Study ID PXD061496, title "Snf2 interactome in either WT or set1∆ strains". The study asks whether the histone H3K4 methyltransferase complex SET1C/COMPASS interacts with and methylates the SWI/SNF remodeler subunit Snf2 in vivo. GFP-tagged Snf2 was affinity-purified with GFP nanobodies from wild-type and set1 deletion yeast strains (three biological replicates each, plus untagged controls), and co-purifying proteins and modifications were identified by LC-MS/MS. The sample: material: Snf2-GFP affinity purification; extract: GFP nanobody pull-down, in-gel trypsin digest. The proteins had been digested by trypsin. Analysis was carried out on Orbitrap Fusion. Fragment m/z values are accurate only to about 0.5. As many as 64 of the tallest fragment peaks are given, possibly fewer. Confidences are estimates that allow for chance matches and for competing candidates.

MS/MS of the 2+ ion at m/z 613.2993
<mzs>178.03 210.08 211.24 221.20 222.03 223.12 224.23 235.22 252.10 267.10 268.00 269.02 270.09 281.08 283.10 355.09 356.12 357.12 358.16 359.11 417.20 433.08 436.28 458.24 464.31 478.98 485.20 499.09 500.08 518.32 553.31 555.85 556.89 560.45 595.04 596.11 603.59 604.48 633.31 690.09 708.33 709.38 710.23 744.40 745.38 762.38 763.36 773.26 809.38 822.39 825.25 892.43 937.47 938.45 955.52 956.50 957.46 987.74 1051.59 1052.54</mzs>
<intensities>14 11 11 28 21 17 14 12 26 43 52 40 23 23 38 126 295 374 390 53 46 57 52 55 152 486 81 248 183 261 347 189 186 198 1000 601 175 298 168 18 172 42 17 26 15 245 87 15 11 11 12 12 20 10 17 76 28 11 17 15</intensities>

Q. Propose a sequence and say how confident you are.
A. LGVH[Carbamidomethyl]EDTQNR (0.90)

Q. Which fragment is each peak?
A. 478.98: y7++, 604.48: parent-H2O++, 518.32: y4, 762.38: y6, 708.33: b6, 633.31: y5, 464.31: b4, 763.36: y6 isotope, 956.50: y7, 436.28: a4, 417.20: y3, 709.38: b6 isotope, 957.46: y7 isotope, 744.40: y6-H2O, 252.10: b3-H2O, 937.47: b8, 809.38: b7

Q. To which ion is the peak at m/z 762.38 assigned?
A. At m/z 762.38: y6, corresponding to the last 6 residues (EDTQNR), charge 1+.